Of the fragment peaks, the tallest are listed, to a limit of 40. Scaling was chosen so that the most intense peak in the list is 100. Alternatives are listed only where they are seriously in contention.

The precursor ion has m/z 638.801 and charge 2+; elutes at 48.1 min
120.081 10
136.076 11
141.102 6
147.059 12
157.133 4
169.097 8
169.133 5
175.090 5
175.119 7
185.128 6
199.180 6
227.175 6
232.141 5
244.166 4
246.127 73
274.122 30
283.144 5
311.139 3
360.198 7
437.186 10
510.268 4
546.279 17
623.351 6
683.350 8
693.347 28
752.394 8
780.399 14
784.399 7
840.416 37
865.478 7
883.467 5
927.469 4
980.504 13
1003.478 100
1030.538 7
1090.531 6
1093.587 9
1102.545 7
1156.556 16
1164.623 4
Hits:
1. C(+71.04)VYFFWQGR | fairly high
Chemical formula: C62H81N15O13S; Calculated monoisotopic mass: 1275.5859 Da; Matched intensity: 68%; Bond coverage: 8 of 8; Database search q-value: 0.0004
What each peak is:
120.081 10 F immonium
136.076 11 Y immonium
141.102 6 ?
147.059 12 a1
157.133 4 ?
169.097 8 ?
169.133 5 ?
175.090 5 ?
175.119 7 y1
185.128 6 ?
199.180 6 ?
227.175 6 ?
232.141 5 y2
244.166 4 ?
246.127 73 a2
274.122 30 b2
283.144 5 int. YF-28
311.139 3 int. YF
360.198 7 y3
437.186 10 b3
510.268 4 ?
546.279 17 y4
623.351 6 ?
683.350 8 ?
693.347 28 y5
752.394 8 ?
780.399 14 ?
784.399 7 ?
840.416 37 y6
865.478 7 ?
883.467 5 ?
927.469 4 ?
980.504 13 ?
1003.478 100 y7
1030.538 7 ?
1090.531 6 ?
1093.587 9 ?
1102.545 7 y8
1156.556 16 ?
1164.623 4 ?

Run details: The sample was obtained from Homo sapiens. Conditions of this sample: strain: HEK-293T; material: cells; genotype: Flag empty vector; treatment: anti-Flag immunoprecipitation; time: 48 h after transfection; extract: Flag M2-agarose pull-down, SDS-PAGE. Peptides were generated by digestion with trypsin. Fragmentation was carried out by HCD, with Orbitrap Fusion Lumos as the instrument.